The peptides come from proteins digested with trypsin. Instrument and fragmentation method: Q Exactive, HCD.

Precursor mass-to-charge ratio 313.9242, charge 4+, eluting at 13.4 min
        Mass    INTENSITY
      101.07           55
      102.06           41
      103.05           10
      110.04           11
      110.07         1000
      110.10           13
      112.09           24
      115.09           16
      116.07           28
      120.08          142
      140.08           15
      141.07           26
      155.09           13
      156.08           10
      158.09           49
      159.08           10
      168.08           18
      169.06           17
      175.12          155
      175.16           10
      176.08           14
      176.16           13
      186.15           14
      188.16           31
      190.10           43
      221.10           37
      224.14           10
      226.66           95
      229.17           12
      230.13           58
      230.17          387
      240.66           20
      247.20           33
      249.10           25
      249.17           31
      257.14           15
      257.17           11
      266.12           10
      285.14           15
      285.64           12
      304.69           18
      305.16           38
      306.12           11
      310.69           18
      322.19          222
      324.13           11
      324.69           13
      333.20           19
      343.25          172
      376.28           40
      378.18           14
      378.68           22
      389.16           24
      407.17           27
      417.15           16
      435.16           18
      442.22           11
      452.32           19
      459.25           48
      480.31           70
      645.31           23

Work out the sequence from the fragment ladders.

The neutral mass calculated from the precursor m/z 313.9242 and charge 4+ is 1251.668 Da.

y ladder (C-terminus first), start = water + proton (19.018):
y1 175.12: +156.10 = R
y2 322.19: +147.07 = F
y3 459.25: +137.06 = H
y ion 645.31: +186.06 = a gap, perhaps W, or A + D, or E + G
Beyond the last y ion, up to the whole peptide (MH+): 607.36 = a gap, not read here

From the N-terminus, the b series, with one proton (1.007) as its origin:
b1 343.25: +342.24 = L/I with the terminal +229.16
b2 480.31: +137.06 = H

From b 480.31, y 645.31 and the neutral mass: 128.06 = Q

Partial sequence: [+229.1629]-LHQ[gap 186.06]HFR. Leu and Ile weigh the same, so both are written L.

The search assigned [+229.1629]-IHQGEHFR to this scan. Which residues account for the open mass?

GE accounts for the 186.06 gap (calc. 186.064).
The whole peptide comes to 1251.668 Da, against 1251.668 measured.

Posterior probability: 99%
Annotated peaks: 175.12 y(1), 322.19 y(2), 459.25 y(3), 230.13 y(3)++, 645.31 y(5), 343.25 b(1), 480.31 b(2), 240.66 b(2)++, 304.69 b(3)++, 333.20 b(4)++, 158.09 y(1)-NH3, 305.16 y(2)-NH3, 442.22 y(3)-NH3, 285.64 y(4)-H2O++, 378.18 y(6)-H2O++, 378.68 y(6)-NH3++, 324.69 b(4)-NH3++, 452.32 a(2), 257.14 internal-HF-CO, 266.12 internal-HQ, 285.14 internal-HF, 306.12 internal-GEH-H2O, 324.13 internal-GEH, 101.07 Q immonium, 102.06 E immonium, 110.07 H immonium, 112.09 R-NH3 immonium, 120.08 F immonium, 230.17 whole tag